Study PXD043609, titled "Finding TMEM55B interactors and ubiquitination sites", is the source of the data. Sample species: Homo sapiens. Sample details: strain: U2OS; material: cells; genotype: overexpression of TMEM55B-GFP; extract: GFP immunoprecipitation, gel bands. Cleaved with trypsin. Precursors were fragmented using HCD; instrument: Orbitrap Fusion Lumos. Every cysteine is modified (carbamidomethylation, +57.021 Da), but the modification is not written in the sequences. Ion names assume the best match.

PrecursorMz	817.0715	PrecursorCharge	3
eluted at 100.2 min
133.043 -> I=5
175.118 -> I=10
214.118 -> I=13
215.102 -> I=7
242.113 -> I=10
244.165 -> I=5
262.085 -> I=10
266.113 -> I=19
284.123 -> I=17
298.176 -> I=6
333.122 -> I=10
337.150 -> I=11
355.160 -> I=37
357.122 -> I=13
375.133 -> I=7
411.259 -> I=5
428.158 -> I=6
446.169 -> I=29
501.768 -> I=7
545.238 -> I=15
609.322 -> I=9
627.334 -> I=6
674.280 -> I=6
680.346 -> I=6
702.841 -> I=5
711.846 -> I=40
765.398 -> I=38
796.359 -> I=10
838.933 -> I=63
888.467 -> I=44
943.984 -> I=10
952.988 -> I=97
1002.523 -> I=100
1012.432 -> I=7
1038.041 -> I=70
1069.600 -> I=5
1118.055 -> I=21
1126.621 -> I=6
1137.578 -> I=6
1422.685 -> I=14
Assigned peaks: {"immonium C(cam)": 133.04, "y(1)": 175.12, "b(2)": 215.10, "internal TC": 262.09, "internal TCA": 333.12, "b(3)-H2O": 357.12, "b(3)": 375.13, "b(4)-H2O": 428.16, "b(4)": 446.17, "y(8)²⁺": 501.77, "b(5)": 545.24, "b(6)": 674.28, "y(11)²⁺": 680.35, "y(13)²⁺": 765.40, "y(14)²⁺": 838.93, "y(15)²⁺": 888.47, "y(16)-H2O²⁺": 943.98, "y(16)²⁺": 952.99, "y(8)": 1002.52, "y(18)²⁺": 1038.04, "y(19)²⁺": 1118.06}
Leading candidate: [Acetyl]-ATCAVEVFGLLEDEENSRIVR (0.99)
Modified residues: acetylation on the N-terminus | Calculated monoisotopic mass: 2448.1955 Da | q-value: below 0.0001 | Protein: Isoform 4 of E3 ubiquitin-protein ligase NEDD4 (NEDD4, P46934-4) | Taxon: Homo sapiens | Observed mass: 2448.193 Da | Order not shown by the fragments: A1-T2, G9-L10, L11-D13, E14-V20